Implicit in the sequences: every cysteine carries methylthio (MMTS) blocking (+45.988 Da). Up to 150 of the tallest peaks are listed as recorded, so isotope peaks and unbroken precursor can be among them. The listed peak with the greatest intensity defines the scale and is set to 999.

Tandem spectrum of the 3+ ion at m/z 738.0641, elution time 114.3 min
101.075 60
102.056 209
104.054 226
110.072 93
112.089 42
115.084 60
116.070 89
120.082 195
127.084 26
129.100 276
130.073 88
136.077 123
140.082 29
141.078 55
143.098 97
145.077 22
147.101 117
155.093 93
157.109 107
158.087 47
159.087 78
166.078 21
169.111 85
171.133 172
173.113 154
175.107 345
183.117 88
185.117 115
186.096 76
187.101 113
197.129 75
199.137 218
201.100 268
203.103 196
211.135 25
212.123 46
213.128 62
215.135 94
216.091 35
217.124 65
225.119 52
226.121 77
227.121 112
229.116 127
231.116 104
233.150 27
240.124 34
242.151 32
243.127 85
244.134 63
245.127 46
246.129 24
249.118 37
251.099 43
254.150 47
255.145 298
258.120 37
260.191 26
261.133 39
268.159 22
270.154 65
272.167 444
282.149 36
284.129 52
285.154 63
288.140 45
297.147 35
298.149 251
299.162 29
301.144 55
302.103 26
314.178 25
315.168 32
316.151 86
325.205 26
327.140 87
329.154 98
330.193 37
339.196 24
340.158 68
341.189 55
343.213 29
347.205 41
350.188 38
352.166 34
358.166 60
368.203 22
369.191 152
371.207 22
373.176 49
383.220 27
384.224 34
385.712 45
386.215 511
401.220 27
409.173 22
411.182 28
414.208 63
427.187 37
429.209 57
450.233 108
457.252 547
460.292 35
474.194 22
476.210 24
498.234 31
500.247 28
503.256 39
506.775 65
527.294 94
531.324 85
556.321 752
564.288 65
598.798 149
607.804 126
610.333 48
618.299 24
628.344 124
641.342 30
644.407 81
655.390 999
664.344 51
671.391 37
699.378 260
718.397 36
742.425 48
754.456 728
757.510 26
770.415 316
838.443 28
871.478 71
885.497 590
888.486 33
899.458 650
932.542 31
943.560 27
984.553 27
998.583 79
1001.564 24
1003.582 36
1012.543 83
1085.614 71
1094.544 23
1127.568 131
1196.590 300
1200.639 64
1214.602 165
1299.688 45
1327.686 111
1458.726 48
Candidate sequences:
#1 RAGELTAAELDSLMVVVANPR: 99%
Error: +1.0 ppm
Stretches of unproven order: R1-E4, N19-R21
Peak assignments: [(102.056, "E immonium"), (104.054, "M immonium"), (112.089, "R-17 immonium"), (157.109, "y1-18"), (231.116, "internal MV"), (255.145, "y2-17"), (285.154, "internal VAN"), (316.151, "internal LDS"), (341.189, "b7-18(2+)"), (368.203, "y3-18"), (369.191, "y3-17"), (384.224, "internal VVAN"), (385.712, "b8(2+)"), (386.215, "y3"), (414.208, "b4"), (450.233, "b9(2+)"), (457.252, "y4"), (506.775, "b10(2+)"), (527.294, "b5"), (556.321, "y5"), (564.288, "b11(2+)"), (598.798, "b12-18(2+)"), (607.804, "b12(2+)"), (610.333, "b6-18"), (628.344, "b6"), (655.390, "y6"), (664.344, "b13(2+)"), (699.378, "b7"), (742.425, "a8"), (754.456, "y7"), (770.415, "b8"), (885.497, "y8"), (899.458, "b9"), (984.553, "a10"), (998.583, "y9"), (1012.543, "b10"), (1085.614, "y10"), (1127.568, "b11"), (1196.590, "b12-18"), (1200.639, "y11"), (1214.602, "b12"), (1299.688, "a13"), (1327.686, "b13"), (1458.726, "b14")]

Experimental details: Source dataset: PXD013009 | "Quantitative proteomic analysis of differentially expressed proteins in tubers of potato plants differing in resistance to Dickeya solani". Species: Solanum tuberosum. Experimental condition: material: tuber tissue. Digestion enzyme: trypsin. Data acquired on Q Exactive.